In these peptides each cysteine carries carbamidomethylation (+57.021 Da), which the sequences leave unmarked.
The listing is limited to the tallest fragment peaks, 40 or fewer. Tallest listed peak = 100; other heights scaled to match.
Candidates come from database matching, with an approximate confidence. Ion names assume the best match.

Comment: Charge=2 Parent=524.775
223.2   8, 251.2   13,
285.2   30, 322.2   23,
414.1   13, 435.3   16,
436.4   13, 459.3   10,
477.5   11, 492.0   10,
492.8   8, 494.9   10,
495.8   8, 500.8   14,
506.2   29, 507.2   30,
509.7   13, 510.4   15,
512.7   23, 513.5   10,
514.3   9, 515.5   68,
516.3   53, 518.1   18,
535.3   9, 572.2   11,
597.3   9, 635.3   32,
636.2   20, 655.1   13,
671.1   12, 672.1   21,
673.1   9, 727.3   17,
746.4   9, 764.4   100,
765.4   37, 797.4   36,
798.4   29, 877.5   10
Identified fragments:
  322.2 y2 +FR
  435.3 y3 +I
  506.2 y4 +A
  635.3 y5 +E
  764.4 y6 +E
  877.5 y7 +L
  285.2 b3 +NGL
  414.1 b4 +E
  727.3 b7 +EAI
  746.4 y6-H2O
  597.3 b6-NH3
  515.5 precursor-H2O++
  765.4 y6 isotope
First choice: NGLEEAIFR
Probability: 99%
Alternatives: -
PTMs: none
Formula: C46H73N13O15
Share of listed intensity explained: 47%
Protein match: Uncharacterized protein (KP509_36G035600, A0A8T2QC74)
Location: 214-222
Taxon: Ceratopteris richardii
Precursor neutral mass: 1047.535 Da
Order not shown by the fragments: N1-G2, F8-R9

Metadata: Sample origin: Ceratopteris richardii. Recorded for this sample: run type: fraction series; material: frond extract; extract: native extract, size exclusion chromatography. The protein sample was treated with trypsin for digestion. Acquisition instrument: Orbitrap Fusion. Fragment tolerance: 0.5 m/z.